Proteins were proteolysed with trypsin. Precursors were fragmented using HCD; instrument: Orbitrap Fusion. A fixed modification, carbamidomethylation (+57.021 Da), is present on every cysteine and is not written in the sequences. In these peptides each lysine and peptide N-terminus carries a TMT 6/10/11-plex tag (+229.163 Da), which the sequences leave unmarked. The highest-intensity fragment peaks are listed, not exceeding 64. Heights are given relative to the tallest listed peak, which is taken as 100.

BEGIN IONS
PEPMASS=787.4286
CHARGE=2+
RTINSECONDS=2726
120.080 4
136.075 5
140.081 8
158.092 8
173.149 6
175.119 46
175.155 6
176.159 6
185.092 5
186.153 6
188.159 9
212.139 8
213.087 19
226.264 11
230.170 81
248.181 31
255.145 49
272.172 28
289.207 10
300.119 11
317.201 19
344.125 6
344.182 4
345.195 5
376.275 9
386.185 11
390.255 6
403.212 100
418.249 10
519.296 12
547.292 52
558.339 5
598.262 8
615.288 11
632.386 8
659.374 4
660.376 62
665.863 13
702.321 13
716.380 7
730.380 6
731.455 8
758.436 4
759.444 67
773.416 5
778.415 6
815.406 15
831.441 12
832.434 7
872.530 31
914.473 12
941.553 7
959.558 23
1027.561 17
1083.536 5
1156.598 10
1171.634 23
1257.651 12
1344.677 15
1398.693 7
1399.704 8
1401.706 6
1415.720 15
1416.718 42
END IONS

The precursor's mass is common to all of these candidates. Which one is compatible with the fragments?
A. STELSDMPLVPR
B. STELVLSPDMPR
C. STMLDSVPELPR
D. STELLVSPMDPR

Which one? B, STELVLSPDMPR. The b and y ion matches total 10 for A, 18 for B, 6 for C and 14 for D.

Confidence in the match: near certain
Peaks accounted for: 158.092 [y1-NH3] | 175.119 [y1] | 185.092 [internal SP] | 213.087 [internal PD] | 230.170 [whole tag] | 255.145 [y2-NH3] | 272.172 [y2] | 289.207 [a1] | 300.119 [internal SPD] | 317.201 [b1] | 344.125 [internal PDM] | 344.182 [internal TEL] | 386.185 [y3-NH3] | 390.255 [a2] | 403.212 [y3] | 418.249 [b2] | 519.296 [a3] | 547.292 [b3] | 598.262 [y5-NH3] | 615.288 [y5] | 660.376 [b4] | 702.321 [y6] | 759.444 [b5] | 778.415 [precursor-H2O^2] | 815.406 [y7] | 872.530 [b6] | 914.473 [y8] | 941.553 [b7-H2O] | 959.558 [b7] | 1027.561 [y9] | 1156.598 [y10] | 1171.634 [b9] | 1257.651 [y11]